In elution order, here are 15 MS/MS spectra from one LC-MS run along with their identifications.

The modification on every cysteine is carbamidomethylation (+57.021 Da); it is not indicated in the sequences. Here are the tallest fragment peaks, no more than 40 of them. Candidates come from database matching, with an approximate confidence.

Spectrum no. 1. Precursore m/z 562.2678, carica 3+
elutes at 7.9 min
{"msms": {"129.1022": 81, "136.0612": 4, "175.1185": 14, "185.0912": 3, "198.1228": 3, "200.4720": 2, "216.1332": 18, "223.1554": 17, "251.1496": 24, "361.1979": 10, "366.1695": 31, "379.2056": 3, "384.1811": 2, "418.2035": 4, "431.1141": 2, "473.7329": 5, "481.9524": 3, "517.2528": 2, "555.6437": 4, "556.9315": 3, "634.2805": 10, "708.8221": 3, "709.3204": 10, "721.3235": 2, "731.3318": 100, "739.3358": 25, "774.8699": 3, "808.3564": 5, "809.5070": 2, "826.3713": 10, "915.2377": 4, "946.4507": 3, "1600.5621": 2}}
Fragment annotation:
175.1185,y1
418.2035,y3
634.2805,y5
731.3318,y6
366.1695,y6++
946.4507,y8
473.7329,y8++
251.1496,b2
379.2056,b3
739.3358,b7
826.3713,b8
708.8221,y13-H2O++
361.1979,b3-H2O
721.3235,b7-H2O
808.3564,b8-H2O
517.2528,b10-H2O++
223.1554,a2
185.0912,int(PS)
198.1228,int(SK-H2O)
216.1332,int(SK)
Ranking: {"HLQSSADSKPSEQDR": 0.99}
Chemical formula: C67H109N23O28
Bond coverage: 8 of 14
Order not fixed by the main ion series: H1-L2, S4-D7, S11-E12, Q13-D14

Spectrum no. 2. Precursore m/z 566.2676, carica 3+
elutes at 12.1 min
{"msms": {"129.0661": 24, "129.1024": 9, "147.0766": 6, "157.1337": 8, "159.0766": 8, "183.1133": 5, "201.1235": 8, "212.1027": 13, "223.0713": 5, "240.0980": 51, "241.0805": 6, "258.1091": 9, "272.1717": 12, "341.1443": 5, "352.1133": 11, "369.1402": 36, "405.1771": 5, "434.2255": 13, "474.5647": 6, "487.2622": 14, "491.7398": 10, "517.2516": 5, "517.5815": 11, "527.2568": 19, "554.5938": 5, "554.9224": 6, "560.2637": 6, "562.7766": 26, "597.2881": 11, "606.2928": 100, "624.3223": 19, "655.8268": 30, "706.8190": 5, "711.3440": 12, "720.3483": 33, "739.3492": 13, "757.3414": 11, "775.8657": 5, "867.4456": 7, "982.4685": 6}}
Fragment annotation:
272.1717,y2
487.2622,y4
624.3223,y5
739.3492,y6
867.4456,y7
434.2255,y7++
982.4685,y8
491.7398,y8++
527.2568,y9++
562.7766,y10++
606.2928,y11++
655.8268,y12++
720.3483,y13++
258.1091,b2
597.2881,y11-H2O++
711.3440,y13-H2O++
775.8657,y14-NH3++
240.0980,b2-H2O
241.0805,b2-NH3
369.1402,b3-H2O
560.2637,precursor-H2O+++
159.0766,int(SA)
Ranking: {"EQEVSAADKDHSQPR": 0.99}
Chemical formula: C68H109N23O28
Bond coverage: 11 of 14
Order not fixed by the main ion series: E1-Q2, S12-Q13, P14-R15

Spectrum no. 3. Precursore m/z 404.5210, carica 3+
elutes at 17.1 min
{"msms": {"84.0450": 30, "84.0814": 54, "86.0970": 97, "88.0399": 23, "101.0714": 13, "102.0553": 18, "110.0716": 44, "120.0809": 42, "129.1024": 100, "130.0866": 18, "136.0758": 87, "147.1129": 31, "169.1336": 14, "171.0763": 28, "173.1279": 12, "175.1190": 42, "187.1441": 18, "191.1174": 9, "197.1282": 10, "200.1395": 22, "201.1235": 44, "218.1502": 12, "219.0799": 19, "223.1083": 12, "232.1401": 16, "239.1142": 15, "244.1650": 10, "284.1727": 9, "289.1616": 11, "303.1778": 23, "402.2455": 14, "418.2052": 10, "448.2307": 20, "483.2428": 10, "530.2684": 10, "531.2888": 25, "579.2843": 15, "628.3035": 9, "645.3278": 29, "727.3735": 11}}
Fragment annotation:
147.1129,y1
284.1727,y2
727.3735,y7
483.2428,y9++
129.1024,y1-H2O
130.0866,y1-NH3
88.0399,a1
219.0799,a2
84.0814,Imm-K-NH3
110.0716,Imm-H
Ranking: {"DMTHAADSVHK": 0.90}
Chemical formula: C49H78N16O18S
Bond coverage: 4 of 10
Order not fixed by the main ion series: D1-M2, T3-H4, A5-V9

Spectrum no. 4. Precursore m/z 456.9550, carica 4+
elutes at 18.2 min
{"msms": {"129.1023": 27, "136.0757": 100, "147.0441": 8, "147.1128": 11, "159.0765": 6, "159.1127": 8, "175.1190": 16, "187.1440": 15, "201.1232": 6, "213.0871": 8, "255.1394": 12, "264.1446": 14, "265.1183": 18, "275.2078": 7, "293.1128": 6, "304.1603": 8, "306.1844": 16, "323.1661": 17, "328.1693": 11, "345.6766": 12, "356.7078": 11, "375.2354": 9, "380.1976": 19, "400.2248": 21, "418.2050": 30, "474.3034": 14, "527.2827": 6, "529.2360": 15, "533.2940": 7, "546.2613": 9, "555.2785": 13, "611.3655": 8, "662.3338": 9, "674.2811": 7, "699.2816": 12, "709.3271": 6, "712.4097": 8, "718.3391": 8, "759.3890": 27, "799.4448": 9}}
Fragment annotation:
147.1128,y1
275.2078,y2
533.2940,y4
662.3338,y5
759.3890,y6
380.1976,y6++
293.1128,b2
129.1023,y1-H2O
265.1183,a2
136.0757,Imm-Y
Ranking: {"YESEHTSMTPEEEKK": 0.90}
Chemical formula: C76H117N19O31S
Bond coverage: 6 of 14
Order not fixed by the main ion series: Y1-E2, S3-T9

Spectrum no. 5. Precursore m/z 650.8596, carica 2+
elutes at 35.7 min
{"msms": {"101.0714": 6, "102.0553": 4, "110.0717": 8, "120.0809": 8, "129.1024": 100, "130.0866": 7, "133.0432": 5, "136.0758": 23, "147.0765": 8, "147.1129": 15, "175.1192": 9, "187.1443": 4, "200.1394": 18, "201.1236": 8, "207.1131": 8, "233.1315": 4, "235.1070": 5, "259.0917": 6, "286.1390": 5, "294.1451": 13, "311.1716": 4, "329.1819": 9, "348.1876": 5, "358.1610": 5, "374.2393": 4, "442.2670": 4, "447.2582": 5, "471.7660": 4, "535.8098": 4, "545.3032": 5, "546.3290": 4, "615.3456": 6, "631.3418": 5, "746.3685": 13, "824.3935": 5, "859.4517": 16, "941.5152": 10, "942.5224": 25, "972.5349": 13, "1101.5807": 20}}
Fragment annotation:
147.1129,y1
374.2393,y4
631.3418,y6
746.3685,y7
859.4517,y8
972.5349,y9
1101.5807,y10
615.3456,y11++
200.1394,b2
329.1819,b3
442.2670,b4
129.1024,y1-H2O
130.0866,y1-NH3
311.1716,b3-H2O
358.1610,int(LDE)
101.0714,Imm-Q
102.0553,Imm-E
Ranking: {"AKELLDEQGGLK": 0.99}
Chemical formula: C56H97N15O20
Bond coverage: 8 of 11
Order not fixed by the main ion series: E7-Q8, G9-L11

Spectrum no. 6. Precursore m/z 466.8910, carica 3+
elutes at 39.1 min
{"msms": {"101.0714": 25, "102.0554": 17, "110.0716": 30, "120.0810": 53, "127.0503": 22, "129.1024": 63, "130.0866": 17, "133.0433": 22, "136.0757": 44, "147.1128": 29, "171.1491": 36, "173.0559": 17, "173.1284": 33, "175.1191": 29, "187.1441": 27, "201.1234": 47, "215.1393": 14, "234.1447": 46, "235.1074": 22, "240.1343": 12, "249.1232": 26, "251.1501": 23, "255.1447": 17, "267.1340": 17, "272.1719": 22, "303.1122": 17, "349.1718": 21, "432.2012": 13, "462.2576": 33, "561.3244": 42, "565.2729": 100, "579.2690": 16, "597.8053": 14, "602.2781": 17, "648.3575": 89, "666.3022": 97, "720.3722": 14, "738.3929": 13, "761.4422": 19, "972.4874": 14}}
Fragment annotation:
175.1191,y1
272.1719,y2
432.2012,y3
579.2690,y4
666.3022,y5
251.1501,b2
565.2729,b5
255.1447,y2-NH3
102.0554,Imm-E
110.0716,Imm-H
120.0810,Imm-F
133.0433,Imm-C(cam)
Ranking: {"LHAENPASFCPR": 0.99}
Chemical formula: C60H91N19O18S
Bond coverage: 7 of 11
Order not fixed by the main ion series: L1-H2, A3-N5, P6-A7

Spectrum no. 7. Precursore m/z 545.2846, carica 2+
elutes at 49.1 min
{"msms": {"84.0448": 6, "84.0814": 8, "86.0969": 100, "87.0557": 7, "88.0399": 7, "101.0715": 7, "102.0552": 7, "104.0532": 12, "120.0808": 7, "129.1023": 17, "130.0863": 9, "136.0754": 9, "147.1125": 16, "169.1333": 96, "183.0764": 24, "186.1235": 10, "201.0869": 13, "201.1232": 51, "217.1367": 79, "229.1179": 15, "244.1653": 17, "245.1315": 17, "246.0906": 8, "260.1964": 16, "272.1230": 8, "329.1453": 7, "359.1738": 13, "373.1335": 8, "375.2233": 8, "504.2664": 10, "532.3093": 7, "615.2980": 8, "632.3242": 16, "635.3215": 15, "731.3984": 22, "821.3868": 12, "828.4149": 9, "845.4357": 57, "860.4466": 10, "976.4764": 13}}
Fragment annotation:
147.1125,y1
260.1964,y2
375.2233,y3
504.2664,y4
632.3242,y5
731.3984,y6
845.4357,y7
976.4764,y8
245.1315,b2
359.1738,b3
129.1023,y1-H2O
130.0863,y1-NH3
615.2980,y5-NH3
828.4149,y7-NH3
217.1367,a2
201.1232,int(DL-CO)
229.1179,int(DL)
246.0906,int(MN)
373.1335,int(QED)
84.0448,Imm-E-H2O
84.0814,Imm-K-NH3
86.0969,Imm-L/I
87.0557,Imm-N
88.0399,Imm-D
101.0715,Imm-Q
102.0552,Imm-E
104.0532,Imm-M
Ranking: {"LMNVQEDLK": 0.99}
Chemical formula: C46H80N12O16S
Bond coverage: 8 of 8
Order not fixed by the main ion series: none

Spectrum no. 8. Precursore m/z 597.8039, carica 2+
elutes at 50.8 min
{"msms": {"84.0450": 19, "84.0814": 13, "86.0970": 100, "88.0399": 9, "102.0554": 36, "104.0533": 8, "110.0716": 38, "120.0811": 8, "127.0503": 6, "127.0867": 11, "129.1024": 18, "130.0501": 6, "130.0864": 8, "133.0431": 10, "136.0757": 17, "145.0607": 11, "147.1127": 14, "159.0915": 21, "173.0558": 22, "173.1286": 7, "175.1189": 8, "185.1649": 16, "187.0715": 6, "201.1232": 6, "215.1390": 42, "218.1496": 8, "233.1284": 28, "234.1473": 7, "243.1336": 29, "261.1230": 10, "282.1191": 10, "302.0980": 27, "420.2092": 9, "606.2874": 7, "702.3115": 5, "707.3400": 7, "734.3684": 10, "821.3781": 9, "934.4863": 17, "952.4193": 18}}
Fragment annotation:
147.1127,y1
734.3684,y8
934.4863,y10
261.1230,b2
129.1024,y1-H2O
130.0864,y1-NH3
702.3115,b7-H2O
233.1284,a2
84.0814,Imm-K-NH3
86.0970,Imm-L/I
88.0399,Imm-D
136.0757,Imm-Y
Ranking: {"PYSLSGDLGGTK": 0.90}
Chemical formula: C52H83N13O19
Bond coverage: 3 of 11
Order not fixed by the main ion series: P1-Y2, S3-L4, S5-T11

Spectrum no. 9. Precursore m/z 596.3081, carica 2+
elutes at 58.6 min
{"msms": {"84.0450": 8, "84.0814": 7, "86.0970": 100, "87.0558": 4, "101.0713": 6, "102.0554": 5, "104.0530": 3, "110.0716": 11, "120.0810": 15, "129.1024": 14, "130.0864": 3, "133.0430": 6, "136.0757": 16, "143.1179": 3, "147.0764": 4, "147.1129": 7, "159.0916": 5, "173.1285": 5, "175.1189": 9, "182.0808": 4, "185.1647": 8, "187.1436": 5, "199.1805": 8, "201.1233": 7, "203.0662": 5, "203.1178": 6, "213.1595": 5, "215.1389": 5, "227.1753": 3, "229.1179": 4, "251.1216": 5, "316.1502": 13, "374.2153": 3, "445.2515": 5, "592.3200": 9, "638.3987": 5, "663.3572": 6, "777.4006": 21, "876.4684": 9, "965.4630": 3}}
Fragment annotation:
175.1189,y1
374.2153,y3
445.2515,y4
592.3200,y5
663.3572,y6
777.4006,y7
876.4684,y8
203.0662,b2
316.1502,b3
185.1647,int(IV-CO)
201.1233,int(DI-CO)
213.1595,int(IV)
229.1179,int(DI)
84.0450,Imm-Q-NH3
86.0970,Imm-L/I
87.0558,Imm-N
101.0713,Imm-Q
120.0810,Imm-F
Ranking: {"SDIVNAFAAQR": 0.99}
Chemical formula: C51H82N16O17
Bond coverage: 8 of 10
Order not fixed by the main ion series: S1-D2, A9-Q10

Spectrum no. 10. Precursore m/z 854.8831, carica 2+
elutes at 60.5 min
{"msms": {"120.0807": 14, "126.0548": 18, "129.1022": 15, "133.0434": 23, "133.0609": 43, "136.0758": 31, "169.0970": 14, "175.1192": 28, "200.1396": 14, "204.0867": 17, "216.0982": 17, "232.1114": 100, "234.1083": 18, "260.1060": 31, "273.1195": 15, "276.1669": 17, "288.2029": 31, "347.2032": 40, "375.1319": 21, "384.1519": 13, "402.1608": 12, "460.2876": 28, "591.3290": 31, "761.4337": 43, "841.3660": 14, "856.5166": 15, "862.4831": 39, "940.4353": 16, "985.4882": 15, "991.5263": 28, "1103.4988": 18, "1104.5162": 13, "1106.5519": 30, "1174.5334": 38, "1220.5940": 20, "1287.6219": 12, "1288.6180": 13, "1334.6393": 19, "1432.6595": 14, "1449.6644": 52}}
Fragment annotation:
175.1192,y1
276.1669,y2
347.2032,y3
460.2876,y4
591.3290,y5
761.4337,y7
862.4831,y8
991.5263,y9
1106.5519,y10
1220.5940,y11
1334.6393,y12
1449.6644,y13
260.1060,b2
375.1319,b3
133.0434,a1
232.1114,a2
Ranking: {"CVDNNDETGLMLATR": 0.99}
Chemical formula: C67H113N21O27S2
Bond coverage: 12 of 14
Order not fixed by the main ion series: C1-V2, G9-L10

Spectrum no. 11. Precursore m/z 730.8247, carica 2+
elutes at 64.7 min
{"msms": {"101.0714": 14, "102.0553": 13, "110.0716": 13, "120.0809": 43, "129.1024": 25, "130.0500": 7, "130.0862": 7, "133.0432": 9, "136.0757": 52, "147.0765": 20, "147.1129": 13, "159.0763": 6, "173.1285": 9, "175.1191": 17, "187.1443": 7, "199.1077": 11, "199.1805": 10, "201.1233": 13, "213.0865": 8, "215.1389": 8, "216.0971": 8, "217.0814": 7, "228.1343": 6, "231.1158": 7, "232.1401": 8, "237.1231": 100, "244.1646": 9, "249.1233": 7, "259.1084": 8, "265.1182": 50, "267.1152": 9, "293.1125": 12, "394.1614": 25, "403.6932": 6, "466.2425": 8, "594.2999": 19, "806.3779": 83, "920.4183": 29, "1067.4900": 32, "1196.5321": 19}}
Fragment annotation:
175.1191,y1
232.1401,y2
466.2425,y4
594.2999,y5
806.3779,y7
403.6932,y7++
920.4183,y8
1067.4900,y9
1196.5321,y10
265.1182,b2
394.1614,b3
237.1231,a2
213.0865,int(PD)
216.0971,int(QS)
293.1125,int(YE)
101.0714,Imm-Q
102.0553,Imm-E
120.0809,Imm-F
136.0757,Imm-Y
Ranking: {"TYEFNPDQSFGR": 0.99}
Chemical formula: C65H89N17O22
Bond coverage: 8 of 11
Order not fixed by the main ion series: T1-Y2, P6-D7, S9-F10

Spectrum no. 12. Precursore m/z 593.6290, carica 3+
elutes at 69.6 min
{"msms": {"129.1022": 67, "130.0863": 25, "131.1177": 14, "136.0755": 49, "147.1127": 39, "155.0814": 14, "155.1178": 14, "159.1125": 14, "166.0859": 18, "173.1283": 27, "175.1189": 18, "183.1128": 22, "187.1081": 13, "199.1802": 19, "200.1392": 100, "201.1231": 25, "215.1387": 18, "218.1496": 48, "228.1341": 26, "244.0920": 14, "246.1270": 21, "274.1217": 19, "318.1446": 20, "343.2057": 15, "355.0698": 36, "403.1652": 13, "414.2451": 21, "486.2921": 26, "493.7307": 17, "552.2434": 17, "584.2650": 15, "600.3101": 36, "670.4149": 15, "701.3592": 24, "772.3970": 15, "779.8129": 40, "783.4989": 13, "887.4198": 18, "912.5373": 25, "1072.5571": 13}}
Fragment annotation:
175.1189,y1
343.2057,y3
414.2451,y4
600.3101,y6
701.3592,y7
772.3970,y8
887.4198,y9
228.1341,b2
200.1392,a2
318.1446,int(PGY)
552.2434,int(PGYYA)
136.0755,Imm-Y
Ranking: {"NIPGYYALDATGEAPAR": 0.99}
Chemical formula: C79H119N21O26
Bond coverage: 8 of 16
Order not fixed by the main ion series: N1-I2, P3-L8, G12-E13, P15-A16
Probable second peptide in the scan: ICEILAPLEK, 2+, precursor 593.33. Ions: y1 147.1127, b2 274.1217, b3 403.1652, y4 486.2921, y6 670.4149, y7 783.4989, y8 912.5373

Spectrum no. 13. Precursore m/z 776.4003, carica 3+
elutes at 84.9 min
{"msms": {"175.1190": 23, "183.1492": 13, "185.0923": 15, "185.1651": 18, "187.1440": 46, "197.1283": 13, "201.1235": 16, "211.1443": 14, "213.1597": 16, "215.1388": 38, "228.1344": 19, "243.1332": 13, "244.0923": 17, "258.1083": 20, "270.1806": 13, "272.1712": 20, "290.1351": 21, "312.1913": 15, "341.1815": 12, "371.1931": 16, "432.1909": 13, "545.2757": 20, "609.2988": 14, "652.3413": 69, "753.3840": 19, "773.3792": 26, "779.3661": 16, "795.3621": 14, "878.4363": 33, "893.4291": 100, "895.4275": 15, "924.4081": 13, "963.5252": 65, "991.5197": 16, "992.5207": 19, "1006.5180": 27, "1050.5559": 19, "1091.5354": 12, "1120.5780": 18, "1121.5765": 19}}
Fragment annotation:
175.1190,y1
272.1712,y2
652.3413,y6
753.3840,y7
963.5252,y9
1050.5559,y10
215.1388,b2
197.1283,b2-H2O
371.1931,b4-H2O
187.1440,a2
312.1913,int(PLT)
Ranking: {"TLSSITVFQDNASPLTPGPEPR": 0.90}
Chemical formula: C102H163N27O35
Bond coverage: 7 of 21
Order not fixed by the main ion series: T1-L2, S3-A12, P14-L15, P17-E20

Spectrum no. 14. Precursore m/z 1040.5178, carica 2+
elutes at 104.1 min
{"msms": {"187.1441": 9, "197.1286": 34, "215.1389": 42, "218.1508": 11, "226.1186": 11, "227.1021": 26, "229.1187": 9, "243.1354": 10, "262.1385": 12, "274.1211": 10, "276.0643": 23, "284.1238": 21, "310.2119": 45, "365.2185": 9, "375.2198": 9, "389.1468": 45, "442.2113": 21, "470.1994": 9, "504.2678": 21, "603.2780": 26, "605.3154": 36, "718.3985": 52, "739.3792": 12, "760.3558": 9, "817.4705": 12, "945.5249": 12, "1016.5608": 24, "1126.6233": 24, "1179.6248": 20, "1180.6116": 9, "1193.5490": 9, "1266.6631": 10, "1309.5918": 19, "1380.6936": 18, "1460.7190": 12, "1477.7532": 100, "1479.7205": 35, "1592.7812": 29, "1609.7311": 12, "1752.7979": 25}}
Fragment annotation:
262.1385,y2
375.2198,y3
504.2678,y4
605.3154,y5
718.3985,y6
817.4705,y7
945.5249,y8
1016.5608,y9
1179.6248,y10
1266.6631,y11
1380.6936,y12
1477.7532,y13
739.3792,y13++
1592.7812,y14
1752.7979,y15
215.1389,b2
603.2780,b5
1460.7190,y13-NH3
197.1286,b2-H2O
310.2119,b3-H2O
187.1441,a2
229.1187,int(LD)
243.1354,int(EL)
274.1211,int(LC)
276.0643,int(CD)
389.1468,int(LCD)
Ranking: {"LTLCDPNSYAQVLTELDK": 0.99}
Chemical formula: C90H146N22O32S
Bond coverage: 15 of 17
Order not fixed by the main ion series: L1-T2, D17-K18

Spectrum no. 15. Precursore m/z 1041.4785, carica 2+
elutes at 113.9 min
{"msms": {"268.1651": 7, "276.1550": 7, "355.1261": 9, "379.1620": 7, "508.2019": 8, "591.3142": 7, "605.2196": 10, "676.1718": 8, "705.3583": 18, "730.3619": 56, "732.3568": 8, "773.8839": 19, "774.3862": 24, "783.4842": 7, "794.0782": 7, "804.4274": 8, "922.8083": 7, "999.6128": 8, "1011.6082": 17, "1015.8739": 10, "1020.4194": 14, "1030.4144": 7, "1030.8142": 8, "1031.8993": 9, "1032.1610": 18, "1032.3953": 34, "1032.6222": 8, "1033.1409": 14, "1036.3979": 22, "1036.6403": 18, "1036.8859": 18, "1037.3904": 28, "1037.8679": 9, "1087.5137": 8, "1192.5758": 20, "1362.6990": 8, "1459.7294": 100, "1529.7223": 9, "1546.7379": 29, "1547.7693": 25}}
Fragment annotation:
276.1550,y2
591.3142,y5
705.3583,y6
804.4274,y7
1192.5758,y10
1459.7294,y13
730.3619,y13++
1546.7379,y14
773.8839,y14++
1529.7223,y14-NH3
355.1261,b4-H2O
605.2196,b6-H2O
1032.3953,b10-H2O
268.1651,int(PGL)
379.1620,int(AGYS)
774.3862,y14++ isotope
Ranking: {"EDAGYSPGLCDLVNAMLEK": 0.90}
Chemical formula: C88H140N22O32S2
Bond coverage: 7 of 18
Order not fixed by the main ion series: E1-Y5, P7-L9, C10-L12, A15-L17, E18-K19

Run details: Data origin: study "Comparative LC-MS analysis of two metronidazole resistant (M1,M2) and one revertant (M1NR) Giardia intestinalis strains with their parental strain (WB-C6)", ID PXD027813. Species sampled: Giardia lamblia ATCC 50803. The proteins underwent trypsin digestion. Fragmentation: HCD; instrument: Q Exactive Plus.